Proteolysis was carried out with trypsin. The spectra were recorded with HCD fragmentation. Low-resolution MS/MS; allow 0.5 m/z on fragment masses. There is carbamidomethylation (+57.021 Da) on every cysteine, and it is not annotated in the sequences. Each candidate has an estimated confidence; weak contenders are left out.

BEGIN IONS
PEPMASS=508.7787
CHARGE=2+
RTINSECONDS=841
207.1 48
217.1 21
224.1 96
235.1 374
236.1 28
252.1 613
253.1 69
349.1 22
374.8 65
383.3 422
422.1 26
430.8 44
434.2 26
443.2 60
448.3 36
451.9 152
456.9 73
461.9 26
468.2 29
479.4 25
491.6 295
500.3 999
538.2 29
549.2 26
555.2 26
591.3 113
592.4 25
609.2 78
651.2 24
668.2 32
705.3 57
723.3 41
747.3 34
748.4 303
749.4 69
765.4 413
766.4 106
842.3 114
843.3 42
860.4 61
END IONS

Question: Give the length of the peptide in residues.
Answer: 8 residues.

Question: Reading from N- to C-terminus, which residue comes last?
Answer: Arginine, R.

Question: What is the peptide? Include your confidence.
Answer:
1) NHPLSHRR [confident]

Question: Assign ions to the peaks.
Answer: b2 = 252.1, y6++ = 383.3, y6 = 765.4, b2-NH3 = 235.1, y6-NH3 = 748.4, y7++ = 451.9, b7 = 842.3, y6 isotope = 766.4, a2 = 224.1, y6-NH3 isotope = 749.4, b7 isotope = 843.3, y6-H2O = 747.3, y3 = 468.2, y4-NH3 = 538.2, y4 = 555.2, b5 = 549.2, a4 = 434.2, y5-NH3 = 651.2, b3 = 349.1

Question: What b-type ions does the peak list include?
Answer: b2, b3, b5 and b7.

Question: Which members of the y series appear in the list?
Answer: y3, y4, y6 and y7.